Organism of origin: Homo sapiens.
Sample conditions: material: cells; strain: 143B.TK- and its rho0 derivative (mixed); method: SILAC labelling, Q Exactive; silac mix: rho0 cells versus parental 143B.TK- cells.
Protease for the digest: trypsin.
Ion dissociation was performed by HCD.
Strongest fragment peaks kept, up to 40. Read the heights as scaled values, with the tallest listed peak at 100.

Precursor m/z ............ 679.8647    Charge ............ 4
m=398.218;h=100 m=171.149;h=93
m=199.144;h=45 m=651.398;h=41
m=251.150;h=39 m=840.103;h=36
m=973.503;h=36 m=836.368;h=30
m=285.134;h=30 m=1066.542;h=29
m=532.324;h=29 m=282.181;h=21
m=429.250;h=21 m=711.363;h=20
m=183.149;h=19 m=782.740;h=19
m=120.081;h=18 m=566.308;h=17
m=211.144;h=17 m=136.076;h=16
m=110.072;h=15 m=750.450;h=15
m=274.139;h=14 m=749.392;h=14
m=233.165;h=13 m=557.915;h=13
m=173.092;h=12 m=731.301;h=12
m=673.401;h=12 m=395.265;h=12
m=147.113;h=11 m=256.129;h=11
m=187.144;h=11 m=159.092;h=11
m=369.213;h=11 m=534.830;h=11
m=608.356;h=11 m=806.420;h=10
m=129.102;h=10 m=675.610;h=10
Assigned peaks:
147.113	y(1) +K
534.830	y(10)++
973.503	y(18)++
1066.542	y(19)++ +W
711.363	y(19)+++
782.740	y(21)+++ +TL
806.420	y(22)+++ +A
840.103	y(23)+++ +T
199.144	b(2) +VV
129.102	y(1)-H2O
282.181	b(3)-H2O
171.149	a(2)
675.610	p-NH3++++
173.092	int(TA)
256.129	int(TAT-H2O)
274.139	int(TAT)
120.081	Imm-F
159.092	Imm-W
Proposed peptides:
1) VVTATLWGEDADKFDGSRQPVLAIK: 90%
Mods: none
Monoisotopic mass: 2715.4232 Da
Precursor mass error: +2.4 ppm
Share of listed intensity explained: 46%
Backbone bonds with an ion: 7 of 24
Measured neutral mass: 2715.430 Da